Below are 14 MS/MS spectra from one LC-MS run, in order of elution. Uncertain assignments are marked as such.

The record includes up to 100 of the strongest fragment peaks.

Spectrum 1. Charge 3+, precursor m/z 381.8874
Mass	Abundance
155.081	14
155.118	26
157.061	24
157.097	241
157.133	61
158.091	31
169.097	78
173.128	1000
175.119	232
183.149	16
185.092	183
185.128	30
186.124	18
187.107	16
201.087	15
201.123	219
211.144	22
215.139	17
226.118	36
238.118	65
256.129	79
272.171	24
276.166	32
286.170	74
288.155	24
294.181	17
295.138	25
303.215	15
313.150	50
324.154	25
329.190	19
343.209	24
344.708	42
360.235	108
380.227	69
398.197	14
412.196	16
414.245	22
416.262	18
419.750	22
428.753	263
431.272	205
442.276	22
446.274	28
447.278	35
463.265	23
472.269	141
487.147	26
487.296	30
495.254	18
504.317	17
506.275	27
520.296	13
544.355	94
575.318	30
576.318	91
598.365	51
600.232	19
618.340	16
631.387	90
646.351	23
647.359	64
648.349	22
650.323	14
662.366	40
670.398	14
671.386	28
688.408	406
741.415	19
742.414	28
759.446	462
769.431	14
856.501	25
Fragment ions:
ion	m/z
y(1) +R	175.119
y(2) +K	303.215
y(3) +G	360.235
y(4) +A	431.272
y(5) +L	544.355
y(6) +S	631.387
y(7) +G	688.408
y(7)++	344.708
y(8) +A	759.446
y(8)++	380.227
y(9) +P	856.501
y(9)++	428.753
y(9)+++	286.170
y(10)++ +S	472.269
b(2) +TV	201.123
b(3) +S	288.155
y(1)-NH3	158.091
y(3)-NH3	343.209
y(4)-NH3	414.245
y(7)-H2O	670.398
y(7)-NH3	671.386
y(8)-NH3	742.414
y(9)-H2O++	419.750
y(10)-H2O++	463.265
b(6)-H2O	495.254
a(2)	173.128
internal SP-CO	157.097
internal LA-CO	157.133
internal PA	169.097
internal SP	185.092
internal LA	185.128
internal GK	186.124
internal VS	187.107
internal PAG	226.118
internal SPA-H2O	238.118
internal SPA	256.129
internal SPAG	313.150
Rank 1: TVSPAGSLAGKR
Confidence: very high
Modifications: none
Molecular formula: C48H86N16O16
Protein's organism: Ruegeria pomeroyi
Measured neutral mass: 1142.640 Da

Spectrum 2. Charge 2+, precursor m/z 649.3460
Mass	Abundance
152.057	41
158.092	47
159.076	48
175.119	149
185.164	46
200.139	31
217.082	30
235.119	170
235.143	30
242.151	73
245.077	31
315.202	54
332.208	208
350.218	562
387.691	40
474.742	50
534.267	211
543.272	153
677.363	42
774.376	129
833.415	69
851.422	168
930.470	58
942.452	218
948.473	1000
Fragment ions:
ion	m/z
y(1) +R	175.119
y(7)	677.363
y(9) +SS	851.422
y(10) +P	948.473
y(10)++	474.742
y(11)++ +H	543.272
b(3) +LVH	350.218
y(1)-NH3	158.092
y(9)-H2O	833.415
y(10)-H2O	930.470
y(11)-H2O++	534.267
b(3)-H2O	332.208
a(2)	185.164
internal SA	159.076
internal HP	235.119
Rank 1: LVHPSSVSSATGR
Confidence: high
Modifications: none
Molecular formula: C54H92N18O19
Protein's organism: Ruegeria pomeroyi
Measured neutral mass: 1296.677 Da

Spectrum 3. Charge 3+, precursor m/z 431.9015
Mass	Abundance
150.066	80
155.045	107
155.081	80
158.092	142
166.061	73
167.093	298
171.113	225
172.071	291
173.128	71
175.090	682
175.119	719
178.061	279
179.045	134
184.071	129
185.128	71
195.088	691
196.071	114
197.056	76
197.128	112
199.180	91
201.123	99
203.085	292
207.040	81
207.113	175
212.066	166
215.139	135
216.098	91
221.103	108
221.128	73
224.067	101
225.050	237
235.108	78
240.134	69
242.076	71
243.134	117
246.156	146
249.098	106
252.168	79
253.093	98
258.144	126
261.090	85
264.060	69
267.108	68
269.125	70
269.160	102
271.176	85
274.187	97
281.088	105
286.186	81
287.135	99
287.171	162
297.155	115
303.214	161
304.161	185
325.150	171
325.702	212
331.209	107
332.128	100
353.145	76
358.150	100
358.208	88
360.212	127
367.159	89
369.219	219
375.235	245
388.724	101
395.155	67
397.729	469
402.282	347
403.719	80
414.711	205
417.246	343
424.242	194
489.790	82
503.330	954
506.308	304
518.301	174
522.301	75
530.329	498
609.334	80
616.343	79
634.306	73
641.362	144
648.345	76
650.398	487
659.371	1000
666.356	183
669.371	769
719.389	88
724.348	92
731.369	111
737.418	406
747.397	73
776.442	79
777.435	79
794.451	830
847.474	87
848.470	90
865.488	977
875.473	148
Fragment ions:
ion	m/z
y(2) +RK	303.214
y(3) +V	402.282
y(4) +T	503.330
y(4)++	252.168
y(5) +F	650.398
y(5)++	325.702
y(6)++ +S	369.219
y(7) +G	794.451
y(7)++	397.729
y(8) +A	865.488
y(9)++ +I	489.790
y(10)++ +G	518.301
b(2) +NG	172.071
y(2)-NH3	286.186
y(6)-H2O++	360.212
y(7)-H2O	776.442
y(7)-H2O++	388.724
y(8)-H2O	847.474
y(8)-NH3	848.470
y(8)-H2O++	424.242
b(2)-NH3	155.045
b(3)-NH3	242.076
internal AGS	216.098
internal SGI-H2O	240.134
internal SGI	258.144
Rank 1: NGSGIAGSFTVRK
Confidence: very high
Modifications: none
Molecular formula: C55H92N18O18
Protein's organism: Ruegeria pomeroyi
Measured neutral mass: 1292.683 Da

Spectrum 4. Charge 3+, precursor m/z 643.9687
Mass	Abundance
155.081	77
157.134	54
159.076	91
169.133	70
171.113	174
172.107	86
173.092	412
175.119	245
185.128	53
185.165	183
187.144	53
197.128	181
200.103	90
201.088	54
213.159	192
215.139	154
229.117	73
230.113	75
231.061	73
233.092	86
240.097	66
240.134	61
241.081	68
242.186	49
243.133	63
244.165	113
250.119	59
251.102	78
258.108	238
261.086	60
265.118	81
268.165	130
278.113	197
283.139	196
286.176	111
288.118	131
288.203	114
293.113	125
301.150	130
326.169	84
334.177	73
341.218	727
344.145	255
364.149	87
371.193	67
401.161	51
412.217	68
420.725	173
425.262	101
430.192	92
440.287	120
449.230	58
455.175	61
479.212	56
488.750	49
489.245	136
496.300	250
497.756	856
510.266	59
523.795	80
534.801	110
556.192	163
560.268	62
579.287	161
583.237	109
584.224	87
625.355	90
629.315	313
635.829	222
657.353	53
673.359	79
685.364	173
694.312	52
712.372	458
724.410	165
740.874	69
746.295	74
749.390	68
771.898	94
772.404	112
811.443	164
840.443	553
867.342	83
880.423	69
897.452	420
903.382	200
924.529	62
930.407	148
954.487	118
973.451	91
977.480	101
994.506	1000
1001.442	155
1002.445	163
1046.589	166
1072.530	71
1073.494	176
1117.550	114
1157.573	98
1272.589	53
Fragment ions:
ion	m/z
y(1) +R	175.119
y(2) +L	288.203
y(3) +H	425.262
y(4) +A	496.300
y(6) +SE	712.372
y(8) +GQ	897.452
y(8)++	449.230
y(9) +P	994.506
y(9)++	497.756
y(10) +Y	1157.573
y(10)++	579.287
y(11) +D	1272.589
y(12)++ +D	694.312
b(2) +TA	173.092
b(3) +Q	301.150
b(4) +E	430.192
y(8)-NH3	880.423
y(9)-NH3	977.480
y(9)-H2O++	488.750
y(9)-NH3++	489.245
b(2)-H2O	155.081
b(3)-H2O	283.139
internal SEA	288.118
internal LDD	344.145
internal QEL	371.193
Rank 1: TAQELDDYPGQSEAHLR
Confidence: very high
Modifications: none
Molecular formula: C81H124N24O31
Protein's organism: Ruegeria pomeroyi
Measured neutral mass: 1928.884 Da
Probably mixed in: ITAVYDDATYR (2+), giving b(2) 215.139, b(3) 286.176, y(4) 510.266, y(7) 903.382, y(8) 1002.445, y(9) 1073.494

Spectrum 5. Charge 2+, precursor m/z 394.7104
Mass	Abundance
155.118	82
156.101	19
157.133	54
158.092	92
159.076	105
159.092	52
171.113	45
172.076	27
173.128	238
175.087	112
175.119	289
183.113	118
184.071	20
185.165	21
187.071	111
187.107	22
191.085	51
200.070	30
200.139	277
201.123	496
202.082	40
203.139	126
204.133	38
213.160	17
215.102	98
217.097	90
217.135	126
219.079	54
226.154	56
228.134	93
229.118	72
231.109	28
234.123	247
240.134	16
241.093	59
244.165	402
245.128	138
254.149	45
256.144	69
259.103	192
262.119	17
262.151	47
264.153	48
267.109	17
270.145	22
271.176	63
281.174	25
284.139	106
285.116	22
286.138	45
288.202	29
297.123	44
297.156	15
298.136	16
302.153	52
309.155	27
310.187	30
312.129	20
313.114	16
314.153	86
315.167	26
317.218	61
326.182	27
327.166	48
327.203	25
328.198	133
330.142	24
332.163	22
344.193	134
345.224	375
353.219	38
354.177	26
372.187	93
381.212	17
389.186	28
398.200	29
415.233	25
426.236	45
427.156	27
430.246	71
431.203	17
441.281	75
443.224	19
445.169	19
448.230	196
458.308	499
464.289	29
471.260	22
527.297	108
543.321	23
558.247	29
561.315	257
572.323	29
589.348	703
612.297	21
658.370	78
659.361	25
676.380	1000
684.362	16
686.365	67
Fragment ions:
ion	m/z
y(2) +AI	203.139
b(3) +GSN	259.103
b(4) +I	372.187
b(5) +V	471.260
b(3)-H2O	241.093
b(4)-H2O	354.177
a(3)	231.109
a(4)	344.193
Rank 1: GSNIVDAI
Confidence: high
Modifications: none
Molecular formula: C33H57N9O13
Protein's organism: Ruegeria pomeroyi
Measured neutral mass: 787.406 Da
Probably mixed in: LSMLGLR (2+), giving y(1) 175.119, b(2) 201.123, y(2) 288.202, b(3) 332.163, y(3) 345.224, y(4) 458.308, y(5) 589.348, y(6) 676.380

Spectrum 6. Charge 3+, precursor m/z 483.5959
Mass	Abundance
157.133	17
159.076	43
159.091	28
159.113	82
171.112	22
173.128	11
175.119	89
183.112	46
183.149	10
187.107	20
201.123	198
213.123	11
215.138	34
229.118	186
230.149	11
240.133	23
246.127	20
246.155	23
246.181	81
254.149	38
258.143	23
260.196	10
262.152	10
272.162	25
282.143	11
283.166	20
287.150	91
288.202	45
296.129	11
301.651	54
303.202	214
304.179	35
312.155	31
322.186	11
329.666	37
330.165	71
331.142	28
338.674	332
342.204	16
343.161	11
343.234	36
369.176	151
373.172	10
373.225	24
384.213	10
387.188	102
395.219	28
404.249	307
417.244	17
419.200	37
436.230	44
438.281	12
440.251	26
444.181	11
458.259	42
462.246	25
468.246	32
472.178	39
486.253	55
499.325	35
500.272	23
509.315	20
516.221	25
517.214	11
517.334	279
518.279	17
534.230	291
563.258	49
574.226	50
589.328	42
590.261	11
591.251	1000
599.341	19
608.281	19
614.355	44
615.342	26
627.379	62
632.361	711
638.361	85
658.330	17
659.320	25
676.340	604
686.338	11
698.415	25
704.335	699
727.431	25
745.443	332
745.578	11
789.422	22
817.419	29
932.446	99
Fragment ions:
ion	m/z
y(2) +VK	246.181
y(3) +G	303.202
y(4) +T	404.249
y(5) +L	517.334
y(6) +D	632.361
y(7) +L	745.443
y(7)++	373.225
b(2) +FR	304.179
b(3) +D	419.200
b(4) +D	534.230
b(5) +G	591.251
b(5)++	296.129
b(6) +I	704.335
b(7) +L	817.419
b(8) +D	932.446
y(5)-H2O	499.325
y(6)-H2O	614.355
y(7)-H2O	727.431
b(2)-NH3	287.150
b(4)-H2O	516.221
b(5)-NH3	574.226
a(5)	563.258
a(6)	676.340
a(7)	789.422
internal TG	159.076
internal GI	171.112
internal LD-CO	201.123
internal LT	215.138
internal LD	229.118
internal TGV-H2O	240.133
internal LTG-H2O	254.149
internal TGV	258.143
internal LTG	272.162
internal DLT-H2O	312.155
internal DLT	330.165
internal ILD	342.204
internal DLTG	387.188
internal RDDG	444.181
Rank 1: FRDDGILDLTGVK
Confidence: very high
Modifications: none
Molecular formula: C64H105N17O21
Protein's organism: Ruegeria pomeroyi
Measured neutral mass: 1447.766 Da

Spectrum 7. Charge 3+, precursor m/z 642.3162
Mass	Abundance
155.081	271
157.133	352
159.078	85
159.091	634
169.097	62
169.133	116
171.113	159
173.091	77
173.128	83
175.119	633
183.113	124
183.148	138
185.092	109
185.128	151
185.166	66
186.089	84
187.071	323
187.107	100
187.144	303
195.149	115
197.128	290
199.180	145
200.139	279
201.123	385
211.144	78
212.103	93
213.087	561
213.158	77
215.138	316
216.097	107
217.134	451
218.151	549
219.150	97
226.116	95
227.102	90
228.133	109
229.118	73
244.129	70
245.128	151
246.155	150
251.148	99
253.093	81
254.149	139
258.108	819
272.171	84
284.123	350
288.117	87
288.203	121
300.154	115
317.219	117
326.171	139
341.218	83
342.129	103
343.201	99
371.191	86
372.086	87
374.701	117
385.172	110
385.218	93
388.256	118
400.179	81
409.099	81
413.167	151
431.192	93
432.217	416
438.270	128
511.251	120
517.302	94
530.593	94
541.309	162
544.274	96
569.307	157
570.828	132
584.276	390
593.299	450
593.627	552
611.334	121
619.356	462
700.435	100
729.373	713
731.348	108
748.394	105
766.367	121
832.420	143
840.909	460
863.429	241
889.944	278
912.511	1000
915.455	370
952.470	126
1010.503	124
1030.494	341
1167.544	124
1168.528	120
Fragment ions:
ion	m/z
y(2) +AK	218.151
y(3) +V	317.219
y(4) +A	388.256
y(5) +E	517.302
y(7) +PD	729.373
y(8) +W	915.455
y(9) +D	1030.494
y(10) +H	1167.544
y(10)++	584.276
y(15)++	840.909
y(16)+++ +P	593.299
b(2) +FP	245.128
b(4) +GE	431.192
b(9)	1010.503
y(2)-H2O	200.139
y(2)-NH3	201.123
a(2)	217.134
internal PGE	284.123
internal GET	288.117
internal EAV	300.154
internal PDE	342.129
internal EAVA	371.191
internal PGET	385.172
internal PDEA	413.167
Imm-W	159.091
Rank 1: FPGETILHDWPDEAVAK
Confidence: very high
Modifications: none
Molecular formula: C89H129N21O27
Protein's organism: Ruegeria pomeroyi
Measured neutral mass: 1923.927 Da

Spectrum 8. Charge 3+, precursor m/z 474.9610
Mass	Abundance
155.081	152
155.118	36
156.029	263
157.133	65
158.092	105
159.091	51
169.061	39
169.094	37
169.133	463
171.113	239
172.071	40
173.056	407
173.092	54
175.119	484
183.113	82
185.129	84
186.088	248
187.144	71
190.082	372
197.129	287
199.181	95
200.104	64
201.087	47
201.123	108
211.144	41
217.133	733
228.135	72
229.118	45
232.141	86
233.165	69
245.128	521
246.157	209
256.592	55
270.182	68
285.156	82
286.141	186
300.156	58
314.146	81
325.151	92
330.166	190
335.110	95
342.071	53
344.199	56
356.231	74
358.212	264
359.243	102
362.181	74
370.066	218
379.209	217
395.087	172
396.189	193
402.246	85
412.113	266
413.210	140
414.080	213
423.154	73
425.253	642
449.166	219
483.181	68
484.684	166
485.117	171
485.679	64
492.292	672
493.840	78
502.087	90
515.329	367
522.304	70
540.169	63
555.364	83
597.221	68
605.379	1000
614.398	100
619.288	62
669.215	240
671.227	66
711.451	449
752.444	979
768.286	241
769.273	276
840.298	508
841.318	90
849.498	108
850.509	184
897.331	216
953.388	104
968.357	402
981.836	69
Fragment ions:
ion	m/z
y(1) +R	175.119
y(3) +QV	402.246
y(4) +I	515.329
y(5) +V	614.398
y(6) +P	711.451
y(6)++	356.231
b(2) +AV	171.113
b(3) +V	270.182
y(1)-NH3	158.092
Rank 1: AVVTLDLPVIQVR
Confidence: high
Modifications: none
Molecular formula: C65H115N17O18
Protein's organism: Ruegeria pomeroyi
Measured neutral mass: 1421.861 Da
Probably mixed in: VPFLLFGR (2+), giving b(2) 197.129, y(2) 232.141, b(3) 344.199, y(3) 379.209, y(4) 492.292, y(5) 605.379, y(6) 752.444, y(7) 849.498

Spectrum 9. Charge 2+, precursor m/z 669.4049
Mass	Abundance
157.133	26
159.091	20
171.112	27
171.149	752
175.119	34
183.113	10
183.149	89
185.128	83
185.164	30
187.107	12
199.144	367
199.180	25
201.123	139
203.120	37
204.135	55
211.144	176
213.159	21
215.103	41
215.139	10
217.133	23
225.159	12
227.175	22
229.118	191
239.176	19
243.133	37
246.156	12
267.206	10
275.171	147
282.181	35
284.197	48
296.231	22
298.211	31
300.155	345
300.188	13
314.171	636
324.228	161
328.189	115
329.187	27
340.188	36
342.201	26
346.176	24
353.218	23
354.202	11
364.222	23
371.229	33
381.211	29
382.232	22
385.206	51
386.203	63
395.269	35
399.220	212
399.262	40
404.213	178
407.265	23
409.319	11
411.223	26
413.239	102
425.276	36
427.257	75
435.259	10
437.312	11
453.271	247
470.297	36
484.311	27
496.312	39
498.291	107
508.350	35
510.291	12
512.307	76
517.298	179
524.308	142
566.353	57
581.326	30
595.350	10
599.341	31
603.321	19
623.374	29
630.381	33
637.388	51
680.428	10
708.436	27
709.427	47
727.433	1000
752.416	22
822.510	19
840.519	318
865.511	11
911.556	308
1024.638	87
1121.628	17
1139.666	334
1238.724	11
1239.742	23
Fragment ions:
ion	m/z
y(2) +GK	204.135
y(3) +A	275.171
y(4) +E	404.213
y(5) +L	517.298
y(6) +L	630.381
y(7) +P	727.433
y(7)++	364.222
y(8) +L	840.519
y(9) +A	911.556
y(10) +L	1024.638
y(11) +D	1139.666
y(12) +V	1238.724
b(2) +VV	199.144
b(3) +D	314.171
b(4) +L	427.257
b(5) +A	498.291
y(2)-NH3	187.107
y(4)-H2O	386.203
y(7)-H2O	709.427
y(8)-H2O	822.510
a(2)	171.149
a(4)	399.262
a(5)	470.297
internal LA-CO	157.133
internal LP-CO	183.149
internal LA	185.128
internal LL-CO	199.180
internal DL-CO	201.123
internal LP	211.144
internal VD	215.103
internal LE-CO	215.139
internal LL	227.175
internal DL	229.118
internal LE	243.133
internal ALP	282.181
internal LAL	298.211
internal DLA	300.155
internal LPL	324.228
internal VDL	328.189
internal DLAL	413.239
internal LPLL	437.312
internal PLLE	453.271
internal PLLEA	524.308
internal PLLEAG	581.326
Rank 1: VVDLALPLLEAGK
Confidence: very high
Modifications: none
Molecular formula: C62H108N14O18
Protein's organism: Ruegeria pomeroyi
Measured neutral mass: 1336.795 Da

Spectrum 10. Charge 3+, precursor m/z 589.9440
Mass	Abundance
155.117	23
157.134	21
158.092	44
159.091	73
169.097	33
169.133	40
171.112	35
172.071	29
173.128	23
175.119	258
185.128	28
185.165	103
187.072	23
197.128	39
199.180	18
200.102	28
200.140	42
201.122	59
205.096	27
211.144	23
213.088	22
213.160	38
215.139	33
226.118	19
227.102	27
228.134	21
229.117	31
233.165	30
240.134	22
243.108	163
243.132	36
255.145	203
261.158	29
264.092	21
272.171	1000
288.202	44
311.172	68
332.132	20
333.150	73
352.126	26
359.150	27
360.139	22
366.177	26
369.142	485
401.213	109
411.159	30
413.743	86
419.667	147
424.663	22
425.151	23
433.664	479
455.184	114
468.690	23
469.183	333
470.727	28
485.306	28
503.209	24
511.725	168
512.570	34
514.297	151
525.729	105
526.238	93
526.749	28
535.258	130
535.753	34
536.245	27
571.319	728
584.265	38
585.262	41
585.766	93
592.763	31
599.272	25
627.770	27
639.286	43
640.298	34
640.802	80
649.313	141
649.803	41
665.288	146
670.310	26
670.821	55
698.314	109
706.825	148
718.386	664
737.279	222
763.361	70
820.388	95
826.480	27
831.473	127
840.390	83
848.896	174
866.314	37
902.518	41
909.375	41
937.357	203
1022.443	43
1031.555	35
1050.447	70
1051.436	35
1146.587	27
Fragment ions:
ion	m/z
y(1) +R	175.119
y(6)	718.386
y(7) +L	831.473
b(7)	937.357
b(7)++	469.183
b(8) +L	1050.447
b(8)++	525.729
y(1)-NH3	158.092
a(8)	1022.443
prec-NH3+++	584.265
Rank 1: C[Carbamidomethyl]FDDNERLTLPMTR
Confidence: very low
Measured neutral mass: 1766.810 Da

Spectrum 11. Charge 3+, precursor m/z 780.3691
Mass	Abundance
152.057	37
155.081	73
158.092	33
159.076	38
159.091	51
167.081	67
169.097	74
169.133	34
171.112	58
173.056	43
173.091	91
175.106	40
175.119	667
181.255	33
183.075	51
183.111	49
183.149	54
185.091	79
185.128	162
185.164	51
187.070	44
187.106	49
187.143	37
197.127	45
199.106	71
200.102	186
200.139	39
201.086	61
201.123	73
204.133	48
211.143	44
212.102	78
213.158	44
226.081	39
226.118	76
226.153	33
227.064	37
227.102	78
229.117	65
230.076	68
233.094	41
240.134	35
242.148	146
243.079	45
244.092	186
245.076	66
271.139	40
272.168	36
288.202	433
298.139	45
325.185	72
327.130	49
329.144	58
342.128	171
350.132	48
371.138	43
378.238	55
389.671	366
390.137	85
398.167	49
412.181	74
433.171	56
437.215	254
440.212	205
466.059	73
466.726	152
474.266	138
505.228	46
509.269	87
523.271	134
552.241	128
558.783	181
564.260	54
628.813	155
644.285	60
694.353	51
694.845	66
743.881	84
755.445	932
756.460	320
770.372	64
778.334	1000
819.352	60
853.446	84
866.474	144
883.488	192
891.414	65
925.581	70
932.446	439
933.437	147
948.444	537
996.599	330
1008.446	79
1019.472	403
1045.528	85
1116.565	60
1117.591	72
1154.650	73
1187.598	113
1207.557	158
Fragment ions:
ion	m/z
y(1) +R	175.119
y(3) +FD	437.215
y(4) +D	552.241
y(6) +PE	778.334
y(6)++	389.671
y(7) +L	891.414
y(8) +G	948.444
y(9) +A	1019.472
b(3) +YGE	350.132
b(5) +TL	564.260
b(9)	1008.446
b(11) +AQ	1207.557
y(1)-NH3	158.092
b(4)-H2O	433.171
internal IAG	242.148
internal EAQ	329.144
internal PED	342.128
Rank 1: YGETLESVEAQIAGLPEDFDR
Confidence: very high
Modifications: none
Molecular formula: C102H155N25O38
Protein's organism: Ruegeria pomeroyi
Measured neutral mass: 2338.085 Da

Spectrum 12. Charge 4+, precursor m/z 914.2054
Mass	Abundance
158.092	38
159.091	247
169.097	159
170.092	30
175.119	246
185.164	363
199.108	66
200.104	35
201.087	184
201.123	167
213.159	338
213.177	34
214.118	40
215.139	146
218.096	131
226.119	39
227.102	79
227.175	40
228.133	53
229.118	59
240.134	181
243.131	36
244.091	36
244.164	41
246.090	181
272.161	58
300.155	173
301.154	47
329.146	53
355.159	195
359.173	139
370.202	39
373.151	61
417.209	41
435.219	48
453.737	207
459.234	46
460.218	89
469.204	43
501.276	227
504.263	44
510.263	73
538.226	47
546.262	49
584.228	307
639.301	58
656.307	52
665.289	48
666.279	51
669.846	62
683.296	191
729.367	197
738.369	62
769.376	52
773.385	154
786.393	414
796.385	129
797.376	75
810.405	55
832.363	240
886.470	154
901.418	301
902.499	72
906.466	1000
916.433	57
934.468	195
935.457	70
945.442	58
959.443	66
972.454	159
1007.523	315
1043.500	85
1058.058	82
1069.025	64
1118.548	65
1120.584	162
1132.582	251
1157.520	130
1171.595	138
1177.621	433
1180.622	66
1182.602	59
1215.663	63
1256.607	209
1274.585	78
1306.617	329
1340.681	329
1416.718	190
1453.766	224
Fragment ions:
ion	m/z
y(1) +R	175.119
y(4) +TAY	510.263
y(5) +E	639.301
y(6) +V	738.369
y(8) +PA	906.466
y(8)++	453.737
y(9) +T	1007.523
y(9)++	504.263
y(10) +I	1120.584
y(11) +G	1177.621
y(12) +Y	1340.681
y(13) +L	1453.766
b(2) +VI	213.159
b(9)	934.468
b(12) +WAD	1306.617
y(1)-NH3	158.092
b(8)-H2O	769.376
a(2)	185.164
internal PAG	226.119
internal GIT	272.161
internal ADI	300.155
internal NDV	329.146
internal PEQ	355.159
internal WAD	373.151
internal PAGSF	460.218
internal PEQN	469.204
internal PEQND	584.228
internal PEQNDV	683.296
Imm-W	159.091
Rank 1: VIFDPAGSFWADIVPEQNDVLYGITPAVETAYR
Confidence: high
Modifications: none
Molecular formula: C170H249N39O51
Protein's organism: Ruegeria pomeroyi
Measured neutral mass: 3652.792 Da

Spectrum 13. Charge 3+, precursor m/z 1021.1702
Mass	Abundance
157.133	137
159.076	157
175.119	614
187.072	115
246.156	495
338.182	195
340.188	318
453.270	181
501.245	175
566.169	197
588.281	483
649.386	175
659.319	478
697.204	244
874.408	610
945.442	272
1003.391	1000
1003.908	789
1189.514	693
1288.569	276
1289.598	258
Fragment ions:
ion	m/z
y(1) +R	175.119
y(2) +Y	338.182
y(3) +Y	501.245
y(4) +S	588.281
y(5) +A	659.319
y(7) +SQ	874.408
y(8) +A	945.442
y(10) +DE	1189.514
y(11) +V	1288.569
b(6)-H2O	649.386
internal GT	159.076
internal AD	187.072
internal PEL	340.188
internal PELI	453.270
Rank 1: LTPELIGTVMQVSADAFVDEASQASYYR
Confidence: high
Modifications: none
Molecular formula: C135H209N33O46S
Protein's organism: Ruegeria pomeroyi
Measured neutral mass: 3060.489 Da

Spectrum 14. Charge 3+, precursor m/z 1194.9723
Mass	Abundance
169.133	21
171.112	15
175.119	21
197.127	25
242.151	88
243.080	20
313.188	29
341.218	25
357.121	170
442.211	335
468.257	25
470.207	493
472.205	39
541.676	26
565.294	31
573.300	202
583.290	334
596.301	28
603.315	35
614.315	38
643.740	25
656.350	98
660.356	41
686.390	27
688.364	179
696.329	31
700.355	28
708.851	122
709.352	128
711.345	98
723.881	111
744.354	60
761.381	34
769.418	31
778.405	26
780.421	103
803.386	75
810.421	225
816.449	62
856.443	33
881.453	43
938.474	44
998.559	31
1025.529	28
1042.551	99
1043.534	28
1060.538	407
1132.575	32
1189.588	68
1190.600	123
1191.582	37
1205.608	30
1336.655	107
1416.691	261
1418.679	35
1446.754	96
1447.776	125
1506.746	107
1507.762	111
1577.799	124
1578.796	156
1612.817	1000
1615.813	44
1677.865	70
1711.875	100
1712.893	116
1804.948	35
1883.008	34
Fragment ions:
ion	m/z
y(1) +R	175.119
y(5)	573.300
y(7) +TE	803.386
y(13)	1416.691
y(13)++	708.851
y(15) +PV	1612.817
y(16) +V	1711.875
y(16)++	856.443
b(2) +LG	171.112
b(6)	614.315
b(7) +F	761.381
b(10) +PIA	1042.551
b(11) +Y	1205.608
b(14) +LGA	1446.754
b(6)-H2O	596.301
b(7)-NH3	744.354
b(10)-NH3	1025.529
internal LGA	242.151
internal GAIA	313.188
internal AGIV	341.218
y(13)++ isotope	709.352
Rank 1: LGNTVEFPIAYLGAIAAGIVPVPTSSQLTEPETAR
Confidence: high
Modifications: none
Molecular formula: C162H260N40O51
Protein's organism: Ruegeria pomeroyi
Measured neutral mass: 3581.895 Da

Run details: Species in the dataset: Alteromonas macleodii and Ruegeria pomeroyi DSS-3. Sample conditions: strain: DSS-3; material: cells; medium: acetate. Proteins were cut into peptides with trypsin. Data were collected on Orbitrap Fusion.